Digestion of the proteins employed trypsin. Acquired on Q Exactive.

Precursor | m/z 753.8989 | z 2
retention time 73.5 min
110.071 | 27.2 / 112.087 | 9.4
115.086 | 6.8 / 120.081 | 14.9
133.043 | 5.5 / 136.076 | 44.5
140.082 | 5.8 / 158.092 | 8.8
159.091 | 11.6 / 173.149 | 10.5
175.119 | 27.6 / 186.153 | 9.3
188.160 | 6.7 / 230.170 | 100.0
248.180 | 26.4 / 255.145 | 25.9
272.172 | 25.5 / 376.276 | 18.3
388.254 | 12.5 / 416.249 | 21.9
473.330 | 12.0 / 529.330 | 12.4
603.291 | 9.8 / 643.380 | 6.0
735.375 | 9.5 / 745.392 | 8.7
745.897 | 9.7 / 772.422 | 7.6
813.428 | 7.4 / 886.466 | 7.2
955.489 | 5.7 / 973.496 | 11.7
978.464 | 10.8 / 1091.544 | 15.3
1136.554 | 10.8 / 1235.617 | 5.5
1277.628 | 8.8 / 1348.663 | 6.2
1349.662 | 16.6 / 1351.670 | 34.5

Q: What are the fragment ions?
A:
175.119	y1 +R
272.172	y2 +P
735.375	y6
978.464	y8 +NE
1091.544	y9 +L
416.249	b1 +(tmt)-W
529.330	b2 +L
643.380	b3 +N
772.422	b4 +E
886.466	b5 +N
973.496	b6 +S
1136.554	b7 +Y
1235.617	b8 +V
158.092	y1-NH3
255.145	y2-NH3
955.489	b6-H2O
388.254	a1
745.392	p-NH3 2+
112.087	immonium R-NH3
136.076	immonium Y
159.091	immonium W
230.170	cleaved tag
745.897	p-NH3 2+ isotope

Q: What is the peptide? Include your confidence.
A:
#1 (tmt)-WLNENSYVPR	almost certain, 99%

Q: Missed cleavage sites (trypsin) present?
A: No.